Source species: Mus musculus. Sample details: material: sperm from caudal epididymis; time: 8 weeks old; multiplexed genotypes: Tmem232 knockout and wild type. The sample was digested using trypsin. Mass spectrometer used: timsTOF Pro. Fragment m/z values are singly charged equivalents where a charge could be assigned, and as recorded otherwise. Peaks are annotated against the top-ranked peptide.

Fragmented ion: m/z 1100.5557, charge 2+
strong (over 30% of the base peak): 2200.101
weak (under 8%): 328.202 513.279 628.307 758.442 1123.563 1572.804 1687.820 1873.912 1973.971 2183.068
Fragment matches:
precursor: 2200.101
y16: 1873.912
y14: 1572.804
y15: 1687.820
b5: 628.307
b4: 513.279
y9: 1123.563
y6: 758.442
Proposed peptides:
1. NLVWN[+0.9840]AGALHYSDEVEIIR | strong
Modified residues: deamidation on N5 | Theoretical neutral mass: 2199.0960 Da | Error: +0.4 ppm | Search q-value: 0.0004 | Order not shown by the fragments: N1-V3, A6-H10, Y11-D13, E14-R19